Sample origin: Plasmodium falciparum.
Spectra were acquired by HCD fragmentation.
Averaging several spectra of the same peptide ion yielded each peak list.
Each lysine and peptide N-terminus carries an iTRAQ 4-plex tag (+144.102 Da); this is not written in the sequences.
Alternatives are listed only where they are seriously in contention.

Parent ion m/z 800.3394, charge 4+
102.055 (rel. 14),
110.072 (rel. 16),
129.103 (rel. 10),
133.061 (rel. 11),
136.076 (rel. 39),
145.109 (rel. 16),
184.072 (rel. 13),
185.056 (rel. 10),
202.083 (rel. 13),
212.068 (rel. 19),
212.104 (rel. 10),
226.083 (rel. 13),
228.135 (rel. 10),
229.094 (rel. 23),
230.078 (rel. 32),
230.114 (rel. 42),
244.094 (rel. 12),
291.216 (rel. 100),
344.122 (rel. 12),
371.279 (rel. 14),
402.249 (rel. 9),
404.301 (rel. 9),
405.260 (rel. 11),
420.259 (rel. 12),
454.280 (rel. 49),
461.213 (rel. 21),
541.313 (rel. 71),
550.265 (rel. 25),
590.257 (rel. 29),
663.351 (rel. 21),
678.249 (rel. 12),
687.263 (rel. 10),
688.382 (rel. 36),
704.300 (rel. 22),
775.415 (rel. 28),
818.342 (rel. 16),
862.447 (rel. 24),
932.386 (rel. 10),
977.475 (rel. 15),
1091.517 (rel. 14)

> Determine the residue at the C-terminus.
Lysine, symbol K.

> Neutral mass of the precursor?
It comes to 3197.328 Da, via (m/z − 1.00728) × 4.

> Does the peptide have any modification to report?
No, none.

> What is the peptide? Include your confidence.
#1 DSNENNNNNNDVENDNFNDSSFSYK [confident, 99%]

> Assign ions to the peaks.
102.055: imm. E, 136.076: imm. Y, 145.109: cleaved tag, 184.072: int SN-H2O, 202.083: int SN, 226.083: int NE-H2O, 229.094: int NN, 230.078: int ND, 244.094: int NE, 291.216: y1, 344.122: int NND, 454.280: y2, 461.213: b3, 541.313: y3, 590.257: b4, 688.382: y4, 704.300: b5, 775.415: y5, 818.342: b6, 862.447: y6, 932.386: b7, 977.475: y7, 1091.517: y8

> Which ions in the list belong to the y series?
y1, y2, y3, y4, y5, y6, y7 and y8.